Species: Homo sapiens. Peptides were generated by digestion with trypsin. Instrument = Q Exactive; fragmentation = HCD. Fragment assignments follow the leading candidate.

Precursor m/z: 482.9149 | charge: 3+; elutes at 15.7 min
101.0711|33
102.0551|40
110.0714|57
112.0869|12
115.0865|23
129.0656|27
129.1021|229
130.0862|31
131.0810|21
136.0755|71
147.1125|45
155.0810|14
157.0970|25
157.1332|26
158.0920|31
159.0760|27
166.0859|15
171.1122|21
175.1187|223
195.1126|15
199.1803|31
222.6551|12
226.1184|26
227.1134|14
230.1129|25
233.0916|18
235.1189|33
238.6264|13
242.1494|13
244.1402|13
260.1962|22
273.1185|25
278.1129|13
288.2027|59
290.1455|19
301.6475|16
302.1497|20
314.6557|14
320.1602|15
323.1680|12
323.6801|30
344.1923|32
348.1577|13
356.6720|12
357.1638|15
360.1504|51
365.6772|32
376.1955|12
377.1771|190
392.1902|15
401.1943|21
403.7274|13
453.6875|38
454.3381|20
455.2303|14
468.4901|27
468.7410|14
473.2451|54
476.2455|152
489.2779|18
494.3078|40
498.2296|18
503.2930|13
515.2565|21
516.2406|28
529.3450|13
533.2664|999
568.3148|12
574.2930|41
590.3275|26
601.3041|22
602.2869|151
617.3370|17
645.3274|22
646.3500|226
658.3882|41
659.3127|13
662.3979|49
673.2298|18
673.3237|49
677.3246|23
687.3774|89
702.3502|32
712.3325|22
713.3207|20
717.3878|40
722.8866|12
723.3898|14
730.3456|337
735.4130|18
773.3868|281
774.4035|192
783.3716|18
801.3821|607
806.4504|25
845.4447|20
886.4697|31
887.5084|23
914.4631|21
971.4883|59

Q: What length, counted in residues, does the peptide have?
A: It contains 14 residues.

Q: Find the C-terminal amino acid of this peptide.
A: R, arginine.

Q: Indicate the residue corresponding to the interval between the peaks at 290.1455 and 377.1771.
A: Observed 87.0316, residue mass 87.0320, matched to serine (S).

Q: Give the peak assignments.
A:
- 175.1187: y1 +R
- 290.1455: y2 +D
- 377.1771: y3 +S
- 476.2455: y4 +V
- 238.6264: y4^2
- 533.2664: y5 +G
- 646.3500: y6 +L
- 323.6801: y6^2
- 717.3878: y7 +A
- 774.4035: y8 +G
- 845.4447: y9 +A
- 244.1402: b2 +SR
- 473.2451: b4 +TQ
- 602.2869: b5 +E
- 301.6475: b5^2
- 673.3237: b6 +A
- 730.3456: b7 +G
- 365.6772: b7^2
- 801.3821: b8 +A
- 401.1943: b8^2
- 914.4631: b9 +L
- 971.4883: b10 +G
- 158.0920: y1-NH3
- 273.1185: y2-NH3
- 360.1504: y3-NH3
- 230.1129: y4-NH3^2
- 515.2565: y5-H2O
- 516.2406: y5-NH3
- 227.1134: b2-NH3
- 455.2303: b4-H2O
- 712.3325: b7-H2O
- 713.3207: b7-NH3
- 356.6720: b7-H2O^2
- 357.1638: b7-NH3^2
- 783.3716: b8-H2O
- 392.1902: b8-H2O^2
- 574.2930: a5
- 645.3274: a6
- 702.3502: a7
- 773.3868: a8
- 886.4697: a9
- 129.0656: AG internal
- 129.1021: GV-CO internal
- 157.0970: GV internal
- 171.1122: LG internal
- 242.1494: GAL internal
- 101.0711: Q immonium
- 102.0551: E immonium
- 112.0869: R-NH3 immonium

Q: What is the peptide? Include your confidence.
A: SRTQEAGALGVSDR
Confidence: near certain
Other possibilities: none found

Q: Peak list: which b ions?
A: b2, b4, b5, b6, b7, b8, b9 and b10.